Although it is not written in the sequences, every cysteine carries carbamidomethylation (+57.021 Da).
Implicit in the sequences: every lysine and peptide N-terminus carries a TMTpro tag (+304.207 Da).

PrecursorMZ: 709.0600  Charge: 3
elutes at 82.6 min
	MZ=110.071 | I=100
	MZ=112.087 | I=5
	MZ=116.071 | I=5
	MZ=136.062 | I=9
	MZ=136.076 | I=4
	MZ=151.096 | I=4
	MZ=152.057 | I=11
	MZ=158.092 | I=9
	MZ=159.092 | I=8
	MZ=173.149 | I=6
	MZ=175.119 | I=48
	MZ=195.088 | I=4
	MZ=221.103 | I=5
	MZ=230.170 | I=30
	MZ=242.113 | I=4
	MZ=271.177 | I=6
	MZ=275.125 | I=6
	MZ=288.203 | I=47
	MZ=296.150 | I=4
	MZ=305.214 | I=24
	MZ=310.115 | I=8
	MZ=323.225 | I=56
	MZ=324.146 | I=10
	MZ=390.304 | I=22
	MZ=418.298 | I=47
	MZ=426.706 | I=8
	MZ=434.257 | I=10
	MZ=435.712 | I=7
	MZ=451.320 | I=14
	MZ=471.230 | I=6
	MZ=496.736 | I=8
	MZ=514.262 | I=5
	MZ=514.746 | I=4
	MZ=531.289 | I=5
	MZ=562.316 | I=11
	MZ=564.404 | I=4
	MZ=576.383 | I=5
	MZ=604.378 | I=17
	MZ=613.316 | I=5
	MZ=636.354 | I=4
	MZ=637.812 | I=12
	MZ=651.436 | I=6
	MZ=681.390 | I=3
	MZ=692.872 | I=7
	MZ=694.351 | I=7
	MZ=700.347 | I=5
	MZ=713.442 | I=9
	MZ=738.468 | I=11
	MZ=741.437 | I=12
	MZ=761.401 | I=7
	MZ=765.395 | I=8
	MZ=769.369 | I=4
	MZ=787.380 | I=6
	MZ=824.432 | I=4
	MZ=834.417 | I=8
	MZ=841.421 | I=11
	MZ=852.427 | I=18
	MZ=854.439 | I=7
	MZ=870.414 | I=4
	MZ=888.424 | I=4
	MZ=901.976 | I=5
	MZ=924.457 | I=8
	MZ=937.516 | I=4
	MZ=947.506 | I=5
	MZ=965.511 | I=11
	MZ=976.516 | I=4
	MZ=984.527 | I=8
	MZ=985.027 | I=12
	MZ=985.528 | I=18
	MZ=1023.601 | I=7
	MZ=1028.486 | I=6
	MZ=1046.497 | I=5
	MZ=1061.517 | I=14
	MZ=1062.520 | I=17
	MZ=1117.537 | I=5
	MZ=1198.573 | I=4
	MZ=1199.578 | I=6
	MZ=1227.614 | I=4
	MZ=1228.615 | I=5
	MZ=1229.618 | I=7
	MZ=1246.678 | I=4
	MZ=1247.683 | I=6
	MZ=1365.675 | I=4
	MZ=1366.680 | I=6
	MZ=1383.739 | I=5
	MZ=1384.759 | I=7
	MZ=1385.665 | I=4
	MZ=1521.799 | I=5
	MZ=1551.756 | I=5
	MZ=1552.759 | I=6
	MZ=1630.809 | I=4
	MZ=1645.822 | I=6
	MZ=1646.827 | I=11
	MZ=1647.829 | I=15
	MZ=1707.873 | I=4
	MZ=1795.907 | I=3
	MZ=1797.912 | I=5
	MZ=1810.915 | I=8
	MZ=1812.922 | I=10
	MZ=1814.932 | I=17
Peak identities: 451.320 y1 +K, 564.404 y2 +L, 651.436 y3 +S, 738.468 y4 +S, 1023.601 y7 +GDI, 434.257 b1 +E, 636.354 b3 +TT, 765.395 b4 +E, 852.427 b5 +S, 965.511 b6 +L, 637.812 b9^2+ +HGD, 694.351 b10^2+ +I, 834.417 b5-18, 947.506 b6-18, 824.432 a5, 937.516 a6, 310.115 internal-HGD, 110.071 Imm-H, 305.214 intact tag
Top hit: ETTESLHGDISSLK, probability 0.99
Modified residues: only the fixed ones | Molecular formula: C79[13C]14H155N19[15N]4O32 | Monoisotopic mass: 2124.1560 Da | Intensity explained: 26% | Cleavages seen: 11 of 13 | Observed mass: 2124.158 Da | Order taken from the database: G8-D9

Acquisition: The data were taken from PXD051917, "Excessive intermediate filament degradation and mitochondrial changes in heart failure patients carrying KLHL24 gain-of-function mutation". The sample derives from Homo sapiens. The proteins had been digested by trypsin. The mass spectrometer used was Orbitrap Exploris 480, with HCD as the fragmentation method.